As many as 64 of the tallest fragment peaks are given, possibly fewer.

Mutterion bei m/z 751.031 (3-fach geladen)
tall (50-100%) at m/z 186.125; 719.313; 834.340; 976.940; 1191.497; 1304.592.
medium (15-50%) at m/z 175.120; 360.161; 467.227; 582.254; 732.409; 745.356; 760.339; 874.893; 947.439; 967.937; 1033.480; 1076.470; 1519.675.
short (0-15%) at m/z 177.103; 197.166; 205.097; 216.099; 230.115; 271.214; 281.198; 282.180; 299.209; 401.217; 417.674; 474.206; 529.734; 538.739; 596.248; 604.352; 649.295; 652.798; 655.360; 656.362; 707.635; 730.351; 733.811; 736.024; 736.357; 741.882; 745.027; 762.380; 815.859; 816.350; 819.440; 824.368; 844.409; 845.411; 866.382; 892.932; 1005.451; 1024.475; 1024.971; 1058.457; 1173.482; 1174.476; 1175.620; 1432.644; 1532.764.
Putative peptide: [+57.0215]-KLGFTQSQIDEIDHDYER
Match confidence: 50%
Other possibilities: K[+57.0215]LGFTQSQIDEIDHDYER - 35%
Localization is not certain.
Taxon: Homo sapiens
Labelled peaks, taking the likeliest candidate:
175.120: y1
177.103: internal GF-CO
186.125: b1
205.097: internal GF
216.099: internal QS
230.115: internal TQ
271.214: a2
281.198: b2-H2O
282.180: b2-NH3
299.209: b2
360.161: y5++
401.217: b7-H2O++
417.674: y6++
467.227: y3
529.734: y8-H2O++
538.739: y8++
582.254: y4
596.248: y9++
604.352: b5
652.798: y10++
719.313: y5
732.409: b6
745.027: p-H2O+++
745.356: p-NH3+++
760.339: y12++
815.859: y13-NH3++
819.440: b7
824.368: y13++
834.340: y6
866.382: y14-NH3++
874.893: y14++
892.932: b15++
967.937: y16-H2O++
976.940: y16++
1024.475: y17-H2O++
1024.971: y17-NH3++
1033.480: y17++
1058.457: y8-H2O
1076.470: y8
1173.482: y9-H2O
1174.476: y9-NH3
1175.620: b10
1191.497: y9
1304.592: y10
1432.644: y11
1519.675: y12
1532.764: b13

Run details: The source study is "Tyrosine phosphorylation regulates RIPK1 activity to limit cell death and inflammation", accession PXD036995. The biological source of the sample is Homo sapiens. Sample details: strain: HEK293T; material: cells; genotype: overexpression of Flag-tagged human RIPK1; treatment: anti-Flag pull-down of Flag-RIPK1; extract: anti-Flag immunoprecipitate, in-gel tryptic digest. The proteins were cleaved with trypsin. Measured on Orbitrap Fusion (HCD).